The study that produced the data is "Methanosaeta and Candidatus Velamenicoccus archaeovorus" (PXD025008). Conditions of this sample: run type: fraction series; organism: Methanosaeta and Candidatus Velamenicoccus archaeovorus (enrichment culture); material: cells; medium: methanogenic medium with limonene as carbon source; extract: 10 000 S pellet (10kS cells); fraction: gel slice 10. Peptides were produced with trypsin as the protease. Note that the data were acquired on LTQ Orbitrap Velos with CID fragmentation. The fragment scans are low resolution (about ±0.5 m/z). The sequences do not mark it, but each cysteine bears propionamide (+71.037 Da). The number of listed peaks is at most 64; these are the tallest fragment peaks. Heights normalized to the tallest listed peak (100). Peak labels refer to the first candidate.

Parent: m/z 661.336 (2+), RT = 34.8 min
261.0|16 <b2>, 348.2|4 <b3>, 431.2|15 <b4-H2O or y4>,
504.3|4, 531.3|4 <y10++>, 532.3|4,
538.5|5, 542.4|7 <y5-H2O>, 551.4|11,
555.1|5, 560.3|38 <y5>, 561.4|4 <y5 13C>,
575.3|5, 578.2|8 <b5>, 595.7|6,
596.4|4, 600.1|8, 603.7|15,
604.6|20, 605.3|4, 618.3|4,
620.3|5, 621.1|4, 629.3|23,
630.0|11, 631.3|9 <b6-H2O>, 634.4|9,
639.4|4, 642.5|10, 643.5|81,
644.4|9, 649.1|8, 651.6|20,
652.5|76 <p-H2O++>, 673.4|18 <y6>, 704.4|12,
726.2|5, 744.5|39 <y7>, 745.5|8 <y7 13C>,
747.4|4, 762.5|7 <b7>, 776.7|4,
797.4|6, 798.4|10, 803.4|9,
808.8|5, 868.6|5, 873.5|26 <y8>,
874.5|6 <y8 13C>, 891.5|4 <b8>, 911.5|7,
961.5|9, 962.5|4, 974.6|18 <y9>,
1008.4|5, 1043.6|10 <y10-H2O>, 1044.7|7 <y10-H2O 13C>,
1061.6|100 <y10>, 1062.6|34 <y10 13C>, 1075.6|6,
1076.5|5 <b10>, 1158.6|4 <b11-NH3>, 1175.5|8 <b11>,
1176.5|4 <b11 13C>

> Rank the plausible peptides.
LM[Oxidation]STEAIENAVK
ID confidence: 99%
Other contenders: -